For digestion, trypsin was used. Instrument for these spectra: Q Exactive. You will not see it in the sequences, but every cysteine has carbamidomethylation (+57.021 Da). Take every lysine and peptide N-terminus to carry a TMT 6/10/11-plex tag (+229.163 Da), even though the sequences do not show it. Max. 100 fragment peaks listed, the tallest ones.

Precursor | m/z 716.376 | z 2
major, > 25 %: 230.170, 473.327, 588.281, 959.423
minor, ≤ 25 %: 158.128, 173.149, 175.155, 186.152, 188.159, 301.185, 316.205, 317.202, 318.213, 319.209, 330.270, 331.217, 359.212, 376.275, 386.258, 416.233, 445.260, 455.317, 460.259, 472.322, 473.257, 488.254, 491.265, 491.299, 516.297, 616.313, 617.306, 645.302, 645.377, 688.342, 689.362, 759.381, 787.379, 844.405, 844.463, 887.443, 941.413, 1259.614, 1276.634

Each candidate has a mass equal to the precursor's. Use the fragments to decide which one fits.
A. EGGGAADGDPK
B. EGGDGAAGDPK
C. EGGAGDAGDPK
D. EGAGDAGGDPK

B, peptide EGGDGAAGDPK.

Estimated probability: 0.99
Ions assigned:
230.170  tag ion
331.217  a1
359.212  b1
376.275  y1
416.233  b2
445.260  a3
455.317  y2-H2O
473.257  b3
473.327  y2
588.281  b4
617.306  a5
645.302  b5
645.377  y4
759.381  a7
787.379  b7
844.405  b8
844.463  y7
941.413  b9-H2O
959.423  b9